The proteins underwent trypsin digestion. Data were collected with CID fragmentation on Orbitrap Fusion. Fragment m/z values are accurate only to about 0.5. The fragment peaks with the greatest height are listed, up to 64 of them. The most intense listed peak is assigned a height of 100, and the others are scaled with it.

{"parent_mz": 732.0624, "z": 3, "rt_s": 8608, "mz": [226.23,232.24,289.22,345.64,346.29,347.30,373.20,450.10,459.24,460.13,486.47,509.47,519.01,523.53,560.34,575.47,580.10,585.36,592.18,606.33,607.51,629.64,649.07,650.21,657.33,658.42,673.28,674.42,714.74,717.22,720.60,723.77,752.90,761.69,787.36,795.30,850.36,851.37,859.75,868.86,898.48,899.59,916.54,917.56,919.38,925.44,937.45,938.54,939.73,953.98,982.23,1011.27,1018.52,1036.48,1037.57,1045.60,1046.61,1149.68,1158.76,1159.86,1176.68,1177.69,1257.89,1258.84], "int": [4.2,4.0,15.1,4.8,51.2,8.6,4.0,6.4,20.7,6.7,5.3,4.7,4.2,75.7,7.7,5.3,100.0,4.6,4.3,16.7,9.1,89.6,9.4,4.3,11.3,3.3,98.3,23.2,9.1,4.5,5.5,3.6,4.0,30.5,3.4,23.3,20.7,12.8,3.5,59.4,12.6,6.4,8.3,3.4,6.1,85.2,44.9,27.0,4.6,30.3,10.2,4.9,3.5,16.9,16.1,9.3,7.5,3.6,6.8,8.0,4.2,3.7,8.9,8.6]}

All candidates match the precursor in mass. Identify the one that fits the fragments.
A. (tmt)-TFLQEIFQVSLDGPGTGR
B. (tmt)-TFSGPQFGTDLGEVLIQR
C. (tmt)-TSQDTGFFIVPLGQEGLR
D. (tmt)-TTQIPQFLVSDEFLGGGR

The answer is D, (tmt)-TTQIPQFLVSDEFLGGGR. Matched b and y fragment ions: 2 for A, 2 for B, 2 for C and 19 for D.

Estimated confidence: confident
Peak labels:
580.10 → b8++
673.28 → b10++ or b4
629.64 → b9++
925.44 → b14++
523.53 → b7++
868.86 → b13++
346.29 → y4
937.45 → y9
761.69 → y14++
953.98 → b15++
938.54 → y9 isotope
795.30 → b12++
459.24 → y5
850.36 → y8
1036.48 → y10
606.33 → y6
289.22 → y3
851.37 → y8 isotope
898.48 → b6
982.23 → b16++
649.07 → y12++
1045.60 → b7
560.34 → b3
1046.61 → b7 isotope
1158.76 → b8
460.13 → y5 isotope
899.59 → b6 isotope
919.38 → y9-H2O
575.47 → y11++
519.01 → y10++
232.24 → y2
1149.68 → y11
1018.52 → y10-H2O